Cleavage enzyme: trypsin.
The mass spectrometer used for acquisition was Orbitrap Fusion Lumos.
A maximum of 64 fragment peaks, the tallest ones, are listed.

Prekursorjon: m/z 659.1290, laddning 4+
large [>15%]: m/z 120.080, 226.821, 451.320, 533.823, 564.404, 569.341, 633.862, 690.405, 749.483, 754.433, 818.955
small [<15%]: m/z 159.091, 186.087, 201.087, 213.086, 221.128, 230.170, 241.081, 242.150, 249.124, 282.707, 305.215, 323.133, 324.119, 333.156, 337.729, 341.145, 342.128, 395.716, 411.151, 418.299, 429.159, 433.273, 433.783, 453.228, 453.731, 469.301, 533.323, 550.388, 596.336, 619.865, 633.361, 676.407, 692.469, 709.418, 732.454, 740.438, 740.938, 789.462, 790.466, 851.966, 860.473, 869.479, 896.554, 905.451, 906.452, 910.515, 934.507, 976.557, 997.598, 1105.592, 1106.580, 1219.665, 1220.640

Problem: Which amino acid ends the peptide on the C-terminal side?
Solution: Lysine (K)

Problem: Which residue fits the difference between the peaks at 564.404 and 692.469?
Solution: The gap equals 128.065 and corresponds to glutamine (Q), which has a residue mass of 128.059.

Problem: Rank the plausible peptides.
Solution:
1. (+304.21)-EK(+304.21)AEAELQETFGQLK(+304.21) (0.99)

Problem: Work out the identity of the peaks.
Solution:
451.320 → y1
564.404 → y2
282.707 → y2^2+
692.469 → y3
749.483 → y4
896.554 → y5
997.598 → y6
433.783 → b2^2+
469.301 → b3^2+
533.823 → b4^2+
569.341 → b5^2+
633.862 → b6^2+
690.405 → b7^2+
754.433 → b8^2+
818.955 → b9^2+
869.479 → b10^2+
732.454 → y4-NH3
860.473 → b10-H2O^2+
934.507 → b11-NH3^2+
186.087 → int GQ
201.087 → int AE
221.128 → int TF-CO
242.150 → int LQ
249.124 → int TF
333.156 → int FGQ
120.080 → F immonium
305.215 → intact tag

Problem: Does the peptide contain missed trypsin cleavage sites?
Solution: Number missed: 1, directly after K2.

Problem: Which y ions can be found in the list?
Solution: y1, y2, y3, y4, y5 and y6.